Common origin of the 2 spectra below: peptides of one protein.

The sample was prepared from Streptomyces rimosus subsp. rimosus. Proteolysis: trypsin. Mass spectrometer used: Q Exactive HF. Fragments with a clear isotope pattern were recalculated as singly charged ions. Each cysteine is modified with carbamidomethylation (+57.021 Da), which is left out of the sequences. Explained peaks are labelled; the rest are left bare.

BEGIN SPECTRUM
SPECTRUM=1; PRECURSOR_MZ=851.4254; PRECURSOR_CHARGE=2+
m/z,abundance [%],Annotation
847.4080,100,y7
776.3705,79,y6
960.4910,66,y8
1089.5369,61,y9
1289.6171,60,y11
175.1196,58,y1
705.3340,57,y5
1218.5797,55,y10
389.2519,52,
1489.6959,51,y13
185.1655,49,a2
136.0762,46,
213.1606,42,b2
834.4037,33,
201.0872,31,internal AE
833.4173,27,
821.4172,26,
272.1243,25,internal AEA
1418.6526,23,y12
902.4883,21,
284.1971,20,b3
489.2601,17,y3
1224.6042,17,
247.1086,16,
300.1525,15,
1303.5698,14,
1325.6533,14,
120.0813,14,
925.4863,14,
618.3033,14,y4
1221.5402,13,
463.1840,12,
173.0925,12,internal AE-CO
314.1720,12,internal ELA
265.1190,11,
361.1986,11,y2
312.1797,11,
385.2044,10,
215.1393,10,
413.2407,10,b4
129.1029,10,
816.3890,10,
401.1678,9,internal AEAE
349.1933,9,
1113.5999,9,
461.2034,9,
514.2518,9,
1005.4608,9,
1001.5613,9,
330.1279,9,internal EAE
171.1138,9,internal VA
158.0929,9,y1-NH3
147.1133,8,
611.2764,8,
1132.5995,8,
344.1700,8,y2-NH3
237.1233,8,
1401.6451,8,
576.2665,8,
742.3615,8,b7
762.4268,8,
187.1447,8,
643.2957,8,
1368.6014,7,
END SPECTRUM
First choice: LVAEAEELAASEQWR
Match confidence: confident

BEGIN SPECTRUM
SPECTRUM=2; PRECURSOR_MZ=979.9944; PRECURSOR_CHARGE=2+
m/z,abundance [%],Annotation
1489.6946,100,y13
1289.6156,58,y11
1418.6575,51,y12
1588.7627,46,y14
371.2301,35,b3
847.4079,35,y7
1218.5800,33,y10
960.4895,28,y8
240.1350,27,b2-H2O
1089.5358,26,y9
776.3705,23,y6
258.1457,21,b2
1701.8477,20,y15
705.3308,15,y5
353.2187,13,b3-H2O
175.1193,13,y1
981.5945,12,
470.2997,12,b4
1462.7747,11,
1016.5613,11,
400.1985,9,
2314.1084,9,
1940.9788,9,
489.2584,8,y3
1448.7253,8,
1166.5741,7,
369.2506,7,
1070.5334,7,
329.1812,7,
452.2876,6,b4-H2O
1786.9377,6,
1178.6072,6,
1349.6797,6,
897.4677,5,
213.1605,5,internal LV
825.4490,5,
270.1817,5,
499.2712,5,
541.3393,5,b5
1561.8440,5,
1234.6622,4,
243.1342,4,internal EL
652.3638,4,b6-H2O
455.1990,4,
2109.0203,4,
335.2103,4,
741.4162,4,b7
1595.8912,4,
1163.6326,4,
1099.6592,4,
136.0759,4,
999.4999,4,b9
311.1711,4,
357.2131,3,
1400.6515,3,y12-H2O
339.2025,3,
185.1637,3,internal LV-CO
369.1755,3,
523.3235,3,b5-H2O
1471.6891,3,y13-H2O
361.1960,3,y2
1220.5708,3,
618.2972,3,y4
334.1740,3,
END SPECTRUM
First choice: EKLVAEAEELAASEQWR
Match confidence: confident

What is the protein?
DUF349 domain-containing protein (SRIMR7_34255, A0ABY3ZBG8).

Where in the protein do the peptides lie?
EKLVAEAEELAASEQWR (126-142), LVAEAEELAASEQWR (128-142).

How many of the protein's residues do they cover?
Of 409 residues, they cover 17 (4%).